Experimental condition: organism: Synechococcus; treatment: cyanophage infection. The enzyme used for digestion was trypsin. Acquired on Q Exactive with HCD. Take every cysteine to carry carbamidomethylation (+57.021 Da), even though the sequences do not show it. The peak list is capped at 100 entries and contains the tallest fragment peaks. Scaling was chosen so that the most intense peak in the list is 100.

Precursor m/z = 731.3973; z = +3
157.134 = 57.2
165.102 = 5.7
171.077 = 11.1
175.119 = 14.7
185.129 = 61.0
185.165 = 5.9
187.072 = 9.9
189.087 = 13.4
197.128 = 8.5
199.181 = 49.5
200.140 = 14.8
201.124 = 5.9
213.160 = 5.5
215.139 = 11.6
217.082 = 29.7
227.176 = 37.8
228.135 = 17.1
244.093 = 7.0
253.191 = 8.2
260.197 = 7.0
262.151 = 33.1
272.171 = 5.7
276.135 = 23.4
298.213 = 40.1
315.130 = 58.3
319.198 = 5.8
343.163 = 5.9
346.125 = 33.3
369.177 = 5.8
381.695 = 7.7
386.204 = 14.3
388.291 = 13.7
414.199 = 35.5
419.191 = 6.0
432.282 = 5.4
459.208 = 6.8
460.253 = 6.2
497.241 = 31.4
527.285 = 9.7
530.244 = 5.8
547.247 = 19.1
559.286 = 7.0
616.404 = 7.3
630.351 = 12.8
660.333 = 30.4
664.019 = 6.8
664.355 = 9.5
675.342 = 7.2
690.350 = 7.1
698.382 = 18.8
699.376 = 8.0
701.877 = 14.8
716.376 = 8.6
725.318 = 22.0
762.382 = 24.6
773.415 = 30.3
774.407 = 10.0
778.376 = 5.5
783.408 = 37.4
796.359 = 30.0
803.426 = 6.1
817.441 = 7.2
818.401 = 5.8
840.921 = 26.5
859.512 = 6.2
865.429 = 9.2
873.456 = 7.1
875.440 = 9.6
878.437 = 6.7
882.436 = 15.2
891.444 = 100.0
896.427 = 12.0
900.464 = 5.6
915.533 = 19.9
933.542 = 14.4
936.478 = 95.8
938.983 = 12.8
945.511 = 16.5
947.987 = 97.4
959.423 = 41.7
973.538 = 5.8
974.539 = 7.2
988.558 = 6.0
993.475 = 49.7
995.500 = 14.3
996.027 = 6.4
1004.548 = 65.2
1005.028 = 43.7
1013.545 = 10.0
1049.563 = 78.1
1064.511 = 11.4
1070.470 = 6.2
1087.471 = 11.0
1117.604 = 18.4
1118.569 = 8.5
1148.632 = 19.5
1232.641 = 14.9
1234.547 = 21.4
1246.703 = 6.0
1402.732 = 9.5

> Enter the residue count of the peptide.
Length: 19 residues.

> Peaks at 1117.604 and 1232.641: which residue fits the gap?
Peak-to-peak difference 115.037; matches aspartate (D), residue mass 115.027.

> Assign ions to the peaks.
157.134 = a2; 185.129 = b2; 260.197 = y2; 298.213 = b3; 388.291 = y3; 616.404 = y5; 664.355 = y11-H2O^2+; 701.877 = y12^2+; 774.407 = y13-H2O^2+; 783.408 = y13^2+; 840.921 = y14^2+; 882.436 = y15-H2O^2+; 891.444 = y15^2+; 938.983 = y16-H2O^2+; 947.987 = y16^2+; 988.558 = y8; 1117.604 = y9; 1232.641 = y10; 1402.732 = y12

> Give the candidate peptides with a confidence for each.
ALILTDYGIDEEKDIDKLK, 0.99

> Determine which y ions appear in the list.
y2, y3, y5, y8, y9, y10, y12, y13, y14, y15 and y16.

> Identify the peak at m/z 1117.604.
m/z 1117.604 is assigned as y9, that is, the last 9 residues (EEKDIDKLK), charge 1+.

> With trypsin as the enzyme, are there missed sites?
n = 2; after K13 and K17.